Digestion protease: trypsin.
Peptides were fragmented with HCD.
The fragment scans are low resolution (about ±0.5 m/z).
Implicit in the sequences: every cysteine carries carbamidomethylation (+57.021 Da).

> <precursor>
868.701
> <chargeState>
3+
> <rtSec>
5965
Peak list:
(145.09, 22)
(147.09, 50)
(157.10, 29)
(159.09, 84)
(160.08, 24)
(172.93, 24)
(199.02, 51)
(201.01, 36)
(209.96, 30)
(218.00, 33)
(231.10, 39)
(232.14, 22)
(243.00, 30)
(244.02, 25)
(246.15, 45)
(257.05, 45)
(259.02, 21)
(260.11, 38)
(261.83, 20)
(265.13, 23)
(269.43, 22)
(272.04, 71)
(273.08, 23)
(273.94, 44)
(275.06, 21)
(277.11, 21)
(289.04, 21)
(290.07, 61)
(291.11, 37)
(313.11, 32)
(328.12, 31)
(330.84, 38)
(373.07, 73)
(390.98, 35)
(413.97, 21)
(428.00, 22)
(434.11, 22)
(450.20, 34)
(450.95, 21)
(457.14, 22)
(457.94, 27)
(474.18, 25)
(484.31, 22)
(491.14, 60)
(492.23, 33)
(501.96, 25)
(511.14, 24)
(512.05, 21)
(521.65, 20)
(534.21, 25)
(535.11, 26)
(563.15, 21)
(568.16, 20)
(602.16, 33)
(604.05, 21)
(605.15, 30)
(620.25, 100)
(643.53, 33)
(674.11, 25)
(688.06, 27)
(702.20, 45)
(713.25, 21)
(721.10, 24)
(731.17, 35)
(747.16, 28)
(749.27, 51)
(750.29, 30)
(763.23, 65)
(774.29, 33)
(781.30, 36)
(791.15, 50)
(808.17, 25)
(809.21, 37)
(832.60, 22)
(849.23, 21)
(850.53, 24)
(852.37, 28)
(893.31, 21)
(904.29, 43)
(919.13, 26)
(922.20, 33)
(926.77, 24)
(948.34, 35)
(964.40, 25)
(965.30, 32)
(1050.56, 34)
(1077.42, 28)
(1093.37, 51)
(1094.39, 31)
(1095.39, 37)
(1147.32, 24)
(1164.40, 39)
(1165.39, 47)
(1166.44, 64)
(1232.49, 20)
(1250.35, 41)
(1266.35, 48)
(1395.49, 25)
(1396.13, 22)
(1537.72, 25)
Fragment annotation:
147.09,y1 +K
218.00,y2 +A
491.14,y4 +CI
620.25,y5 +E
749.27,y6 +E
964.40,y8 +NT
1093.37,y9 +E
1164.40,y10 +A
1166.44,y21(2+)
273.94,b2 +WS
808.17,b8
313.11,y3-H2O
474.18,y4-NH3
747.16,b14-H2O(2+)
893.31,a9
246.15,y4(2+) or a2
159.09,immonium W
750.29,y6 iso1
1094.39,y9 iso1
Assignment: WSGFSDGAIECETAENTEECIAK
Reliability: 99%
Elemental formula: C108H162N28O43S2
Explained intensity: 25%
Order not shown by the fragments: W1-S2, G3-A8, I9-T13, N16-T17, C20-I21